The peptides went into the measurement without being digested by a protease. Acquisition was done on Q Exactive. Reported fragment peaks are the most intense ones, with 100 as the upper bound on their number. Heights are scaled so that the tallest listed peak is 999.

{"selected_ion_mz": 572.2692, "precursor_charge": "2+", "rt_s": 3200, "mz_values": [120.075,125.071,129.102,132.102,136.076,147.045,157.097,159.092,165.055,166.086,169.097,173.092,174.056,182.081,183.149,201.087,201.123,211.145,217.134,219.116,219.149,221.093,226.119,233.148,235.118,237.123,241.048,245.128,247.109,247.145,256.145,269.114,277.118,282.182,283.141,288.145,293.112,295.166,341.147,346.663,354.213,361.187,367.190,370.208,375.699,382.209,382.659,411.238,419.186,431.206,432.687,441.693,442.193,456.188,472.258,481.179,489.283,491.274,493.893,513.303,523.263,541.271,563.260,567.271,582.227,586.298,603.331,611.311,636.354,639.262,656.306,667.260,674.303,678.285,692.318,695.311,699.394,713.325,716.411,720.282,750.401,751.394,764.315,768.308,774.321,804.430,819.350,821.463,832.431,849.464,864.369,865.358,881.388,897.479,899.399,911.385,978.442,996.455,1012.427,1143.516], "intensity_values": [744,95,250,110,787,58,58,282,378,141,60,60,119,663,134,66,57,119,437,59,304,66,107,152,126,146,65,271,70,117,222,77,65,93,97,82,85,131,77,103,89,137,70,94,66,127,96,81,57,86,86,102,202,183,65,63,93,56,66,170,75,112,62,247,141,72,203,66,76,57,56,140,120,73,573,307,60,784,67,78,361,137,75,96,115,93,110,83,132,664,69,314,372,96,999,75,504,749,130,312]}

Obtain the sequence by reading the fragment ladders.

The precursor sits at m/z 572.2692 with charge 2+, so the neutral mass is 1142.524 Da.

y series, C-terminal residue first, counted from water plus a proton (19.018):
y1 132.102: +113.084 = L/I
y2 233.148: +101.046 = T
y3 370.208: +137.060 = H
y5 541.271: +171.063 = a gap that may be G + N (this step gives no order)
y6 656.306: +115.035 = D
y7 713.325: +57.019 = G
y8 899.399: +186.074 = W
y9 996.455: +97.056 = P
Mass difference, last y ion to MH+: 147.08 = F

b ladder from the N-terminus, baseline proton = 1.007:
b2 245.128: +244.121 = a gap that may be F + P, or L/I + M (this step gives no order)
b3 431.206: +186.078 = W
b(n) 774.321: +343.115 = a gap, left open
b(n) 911.385: +137.064 = H
b(n) 1012.427: +101.042 = T
From the last b ion to the whole peptide (MH+ - H2O): 113.09 = L/I

Result: FPWGD<171.063>HTL, incomplete where a mass is shown. L is written for L/I.

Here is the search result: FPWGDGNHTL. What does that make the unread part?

The gap of 171.063 is GN, calculated 171.064.
Calculated mass 1142.515 Da; observed 1142.524 Da.

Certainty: 0.99
Ions assigned: y1 = 132.102, Imm-W = 159.092, a2 = 217.134, y2 = 233.148, b2 = 245.128, y3 = 370.208, b3 = 431.206, y8-NH3++ = 441.693, b8++ = 456.188, y5-H2O = 523.263, y5 = 541.271, prec-H2O++ = 563.260, y6 = 656.306, y7-H2O = 695.311, y7 = 713.325, b7 = 774.321, y8-H2O = 881.388, y8 = 899.399, b8 = 911.385, y9-H2O = 978.442, y9 = 996.455, b9 = 1012.427, prec = 1143.516
Probably mixed in: FVNKFNVLY, charge 2, m/z 572.32; its peaks: y1 = 182.081, b2 = 247.145, y2 = 295.166, b3 = 361.187, b4 = 489.283, b5 = 636.354, b7 = 849.464, y7 = 897.479